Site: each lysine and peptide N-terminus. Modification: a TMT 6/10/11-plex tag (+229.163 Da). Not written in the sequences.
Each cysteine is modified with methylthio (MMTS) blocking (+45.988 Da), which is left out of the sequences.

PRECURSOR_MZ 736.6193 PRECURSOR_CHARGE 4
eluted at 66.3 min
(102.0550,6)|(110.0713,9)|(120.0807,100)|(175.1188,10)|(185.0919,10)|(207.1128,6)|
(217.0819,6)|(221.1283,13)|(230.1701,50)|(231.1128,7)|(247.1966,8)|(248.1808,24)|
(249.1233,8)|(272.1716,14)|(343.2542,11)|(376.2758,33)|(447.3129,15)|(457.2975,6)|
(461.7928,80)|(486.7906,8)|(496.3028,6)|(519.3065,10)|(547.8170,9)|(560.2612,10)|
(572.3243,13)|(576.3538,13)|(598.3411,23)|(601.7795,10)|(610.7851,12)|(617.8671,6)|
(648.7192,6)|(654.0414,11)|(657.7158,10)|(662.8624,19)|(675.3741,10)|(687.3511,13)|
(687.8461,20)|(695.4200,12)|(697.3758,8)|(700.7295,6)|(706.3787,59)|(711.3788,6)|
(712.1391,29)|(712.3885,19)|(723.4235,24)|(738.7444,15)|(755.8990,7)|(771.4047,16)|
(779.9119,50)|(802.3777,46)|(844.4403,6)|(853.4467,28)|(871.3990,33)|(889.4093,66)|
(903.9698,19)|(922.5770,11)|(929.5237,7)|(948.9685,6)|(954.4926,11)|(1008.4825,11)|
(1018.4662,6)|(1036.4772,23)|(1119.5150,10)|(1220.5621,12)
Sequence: INDDDSFTTFFSETGN(deam)GKHVPR [confident]
Modified residues: deamidation on N16
Chemical formula: C124[13C]8H197N31[15N]2O43
Calculated mass: 2942.4452 Da
Matched intensity: 70%
Cleavages seen: 18 of 21
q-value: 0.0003
Protein: Tubulin alpha-8 chain (Tuba8, Q9JJZ2)
Position in protein: 43-64
Measured neutral mass: 2942.448 Da
Labelled peaks: y(1) 175.12 | y(2) 272.17 | y(6) 922.58 | y(6)²⁺ 461.79 | y(7)²⁺ 519.31 | y(8)²⁺ 547.82 | y(9)²⁺ 598.34 | y(10)²⁺ 662.86 | y(11)²⁺ 706.38 | y(12)²⁺ 779.91 | y(13)²⁺ 853.45 | y(14)²⁺ 903.97 | y(15)²⁺ 954.49 | b(1) 343.25 | b(2) 457.30 | b(3) 572.32 | b(4) 687.35 | b(5) 802.38 | b(6) 889.41 | b(7) 1036.48 | y(11)-H2O²⁺ 697.38 | y(12)-NH3²⁺ 771.40 | y(13)-H2O²⁺ 844.44 | b(6)-H2O 871.40 | b(7)-H2O 1018.47 | b(8)-H2O 1119.52 | b(9)-H2O 1220.56 | a(7) 1008.48 | internal-SE 217.08 | internal-FT-CO 221.13 | internal-FT-H2O 231.11 | internal-FT 249.12 | immonium E 102.06 | immonium H 110.07 | immonium F 120.08 | cleaved tag 230.17

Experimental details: The sample was taken from Mus musculus. The sample: strain: C57BL/6J; material: quadriceps muscle; extract: TiO2 phosphopeptide enrichment (acetyl-lysine flow-through); sex: male; mixed groups: young, aged, aged + Corylin, pooled reference. enzyme=trypsin. The peptides were measured on Orbitrap Fusion Lumos.